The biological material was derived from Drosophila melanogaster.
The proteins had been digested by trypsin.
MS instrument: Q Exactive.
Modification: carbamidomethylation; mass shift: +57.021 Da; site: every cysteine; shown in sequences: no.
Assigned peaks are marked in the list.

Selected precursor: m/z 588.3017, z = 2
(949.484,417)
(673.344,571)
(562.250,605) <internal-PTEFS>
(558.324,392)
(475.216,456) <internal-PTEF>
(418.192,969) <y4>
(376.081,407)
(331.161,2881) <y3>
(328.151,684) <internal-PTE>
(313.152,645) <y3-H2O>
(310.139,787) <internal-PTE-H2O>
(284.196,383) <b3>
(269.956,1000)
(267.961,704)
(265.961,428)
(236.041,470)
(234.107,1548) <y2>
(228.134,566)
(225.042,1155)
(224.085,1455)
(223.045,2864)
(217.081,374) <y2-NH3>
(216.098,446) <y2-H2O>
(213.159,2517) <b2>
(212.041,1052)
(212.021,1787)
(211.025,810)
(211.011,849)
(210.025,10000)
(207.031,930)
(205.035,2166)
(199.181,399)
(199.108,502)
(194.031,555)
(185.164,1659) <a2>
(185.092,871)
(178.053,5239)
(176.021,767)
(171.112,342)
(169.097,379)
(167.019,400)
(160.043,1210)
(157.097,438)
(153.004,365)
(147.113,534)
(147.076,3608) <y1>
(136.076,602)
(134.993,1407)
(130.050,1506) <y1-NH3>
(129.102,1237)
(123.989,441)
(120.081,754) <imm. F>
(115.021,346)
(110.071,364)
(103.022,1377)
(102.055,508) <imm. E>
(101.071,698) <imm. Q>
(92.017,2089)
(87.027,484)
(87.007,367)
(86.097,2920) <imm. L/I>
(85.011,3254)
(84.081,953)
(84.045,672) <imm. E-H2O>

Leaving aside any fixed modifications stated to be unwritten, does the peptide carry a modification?
None.

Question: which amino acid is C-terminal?
Glutamine [Q].

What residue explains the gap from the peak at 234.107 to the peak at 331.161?
Gap of 97.054 observed, consistent with residue mass 97.053 for proline (P).

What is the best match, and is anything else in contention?
VLAPTEFSPSQ (0.99)

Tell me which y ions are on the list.
y1, y2, y3 and y4.